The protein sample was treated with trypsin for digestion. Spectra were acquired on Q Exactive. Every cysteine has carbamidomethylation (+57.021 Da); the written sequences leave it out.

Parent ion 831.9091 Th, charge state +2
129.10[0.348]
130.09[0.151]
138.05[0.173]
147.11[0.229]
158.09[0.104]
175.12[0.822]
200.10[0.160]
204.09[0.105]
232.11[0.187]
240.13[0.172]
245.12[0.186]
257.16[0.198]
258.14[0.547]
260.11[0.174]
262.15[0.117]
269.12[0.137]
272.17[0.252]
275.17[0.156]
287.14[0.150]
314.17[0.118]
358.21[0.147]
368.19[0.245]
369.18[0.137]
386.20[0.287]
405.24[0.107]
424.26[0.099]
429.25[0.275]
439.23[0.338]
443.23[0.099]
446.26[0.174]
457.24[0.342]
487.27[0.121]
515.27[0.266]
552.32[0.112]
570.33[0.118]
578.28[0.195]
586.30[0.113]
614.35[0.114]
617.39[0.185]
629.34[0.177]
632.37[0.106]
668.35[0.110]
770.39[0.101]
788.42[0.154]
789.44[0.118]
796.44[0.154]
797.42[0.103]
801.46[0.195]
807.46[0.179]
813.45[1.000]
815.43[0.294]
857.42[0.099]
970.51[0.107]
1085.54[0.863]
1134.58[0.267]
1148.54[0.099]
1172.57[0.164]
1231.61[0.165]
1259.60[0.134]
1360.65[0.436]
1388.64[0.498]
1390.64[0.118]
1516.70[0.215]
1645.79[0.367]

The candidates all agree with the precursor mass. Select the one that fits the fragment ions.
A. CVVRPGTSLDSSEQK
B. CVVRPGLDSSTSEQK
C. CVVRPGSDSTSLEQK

A

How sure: 0.99
Peak labels: [(129.10, "y1-H2O"), (130.09, "y1-NH3"), (147.11, "y1"), (232.11, "a2"), (257.16, "y2-H2O"), (258.14, "y2-NH3"), (260.11, "b2"), (275.17, "y2"), (386.20, "y3-H2O"), (515.27, "b4"), (578.28, "y5"), (770.39, "b7"), (857.42, "b8"), (970.51, "b9"), (1085.54, "b10"), (1148.54, "y11"), (1172.57, "b11"), (1231.61, "a12"), (1259.60, "b12"), (1360.65, "a13"), (1388.64, "b13"), (1516.70, "b14")]